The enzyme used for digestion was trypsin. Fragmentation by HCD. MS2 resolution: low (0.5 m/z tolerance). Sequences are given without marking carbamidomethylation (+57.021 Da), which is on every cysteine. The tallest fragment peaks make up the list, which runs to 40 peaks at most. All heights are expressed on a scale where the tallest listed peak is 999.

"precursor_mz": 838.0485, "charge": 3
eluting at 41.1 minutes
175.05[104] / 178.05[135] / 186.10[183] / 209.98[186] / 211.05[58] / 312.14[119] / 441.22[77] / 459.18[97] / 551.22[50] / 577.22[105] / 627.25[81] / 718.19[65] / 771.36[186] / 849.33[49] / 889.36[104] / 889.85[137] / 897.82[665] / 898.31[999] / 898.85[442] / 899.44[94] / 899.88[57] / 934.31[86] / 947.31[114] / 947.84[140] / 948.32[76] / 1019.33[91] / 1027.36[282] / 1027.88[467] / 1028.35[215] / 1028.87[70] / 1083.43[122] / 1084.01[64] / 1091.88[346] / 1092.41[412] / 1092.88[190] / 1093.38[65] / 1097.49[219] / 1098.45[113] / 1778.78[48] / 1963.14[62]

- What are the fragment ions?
  175.05 y1; 551.22 y5; 771.36 y7; 934.31 y8; 1097.49 y9; 627.25 y10(2+); 849.33 y14(2+); 898.31 y15(2+); 947.84 y16(2+); 1027.88 y17(2+); 1092.41 y18(2+); 459.18 b5; 718.19 b7; 312.14 b4-H2O; 441.22 b5-H2O; 889.36 y15-NH3(2+) or y15-H2O(2+); 1083.43 y18-NH3(2+) or y18-H2O(2+); 1098.45 y9 isotope

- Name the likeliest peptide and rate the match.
  GSGKECVPNSNERYYGYTGAFR
Estimated confidence: near certain
Next best: none found

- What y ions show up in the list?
  y1, y5, y7, y8, y9, y10, y14, y15, y16, y17 and y18.

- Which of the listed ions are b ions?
  b5 and b7.

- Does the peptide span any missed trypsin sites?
  missed=2; after K4 and R13.